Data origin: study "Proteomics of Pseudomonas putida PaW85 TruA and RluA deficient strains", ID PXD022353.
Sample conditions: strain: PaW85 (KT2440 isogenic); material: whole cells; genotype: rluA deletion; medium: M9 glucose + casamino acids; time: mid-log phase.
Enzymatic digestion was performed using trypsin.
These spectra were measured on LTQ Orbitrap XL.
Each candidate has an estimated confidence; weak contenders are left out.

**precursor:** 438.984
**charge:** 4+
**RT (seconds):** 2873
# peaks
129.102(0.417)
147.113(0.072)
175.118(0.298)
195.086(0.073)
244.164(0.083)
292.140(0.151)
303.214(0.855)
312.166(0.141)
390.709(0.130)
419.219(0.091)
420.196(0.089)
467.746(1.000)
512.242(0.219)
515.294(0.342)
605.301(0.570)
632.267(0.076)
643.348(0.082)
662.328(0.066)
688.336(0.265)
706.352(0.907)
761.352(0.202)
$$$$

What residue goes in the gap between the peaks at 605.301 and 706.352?
gap=101.051; residue=threonine (T); residue mass=101.048

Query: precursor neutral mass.
1751.907 Da, the result of (m/z minus 1.00728) times 4.

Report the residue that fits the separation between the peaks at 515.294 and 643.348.
The spacing of 128.054 matches glutamine (Q), whose residue mass is 128.059.

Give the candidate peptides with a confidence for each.
#1 RIYGDTIPGHQPDKR: 99%

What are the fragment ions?
175.118 is y1+, 303.214 is y2+, 515.294 is y4+, 643.348 is y5+, 390.709 is y6++, 419.219 is y7++, 467.746 is y8++, 312.166 is y8+++, 605.301 is b5+, 706.352 is b6+, 688.336 is b6-H2O+, 195.086 is int GH, 292.140 is int PGH, 420.196 is int PGHQ

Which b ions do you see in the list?
b5 and b6.

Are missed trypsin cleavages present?
2 found, after R1 and K14.